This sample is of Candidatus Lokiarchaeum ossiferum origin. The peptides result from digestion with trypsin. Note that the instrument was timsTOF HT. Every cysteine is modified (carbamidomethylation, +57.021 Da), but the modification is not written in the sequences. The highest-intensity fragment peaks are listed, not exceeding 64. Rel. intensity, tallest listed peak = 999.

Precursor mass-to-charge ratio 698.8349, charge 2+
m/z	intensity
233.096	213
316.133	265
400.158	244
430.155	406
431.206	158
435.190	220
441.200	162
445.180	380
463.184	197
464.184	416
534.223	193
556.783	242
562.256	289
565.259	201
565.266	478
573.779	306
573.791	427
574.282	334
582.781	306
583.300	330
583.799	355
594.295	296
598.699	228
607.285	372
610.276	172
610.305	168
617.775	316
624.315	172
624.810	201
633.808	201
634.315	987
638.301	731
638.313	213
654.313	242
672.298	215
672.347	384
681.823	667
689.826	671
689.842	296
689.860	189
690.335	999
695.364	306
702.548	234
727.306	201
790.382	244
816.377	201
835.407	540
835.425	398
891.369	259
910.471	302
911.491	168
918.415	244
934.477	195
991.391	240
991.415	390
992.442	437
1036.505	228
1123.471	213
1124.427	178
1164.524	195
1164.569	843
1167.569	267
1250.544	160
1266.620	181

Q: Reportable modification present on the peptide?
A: No reportable modification.

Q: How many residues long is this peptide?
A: Its length is 11 residues.

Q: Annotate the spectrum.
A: 672.347 (y5); 835.407 (y6); 934.477 (y7); 1164.569 (y9); 582.781 (y9++); 233.096 (b2); 463.184 (b4); 562.256 (b5); 991.415 (b8); 1250.544 (b10); 573.779 (y9-H2O++); 574.282 (y9-NH3++); 316.133 (b3-H2O); 445.180 (b4-H2O); 435.190 (a4); 689.826 (precursor-H2O++)

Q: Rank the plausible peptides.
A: MTTEVYHEMKK (99%)

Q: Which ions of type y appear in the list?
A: y5, y6, y7 and y9.

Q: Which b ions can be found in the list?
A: b2, b4, b5, b8 and b10.

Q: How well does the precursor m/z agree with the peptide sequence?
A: Error +1.9 ppm vs. calculated m/z 698.8336.

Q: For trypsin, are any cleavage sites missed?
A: Missed cleavage count: 1; located after K10.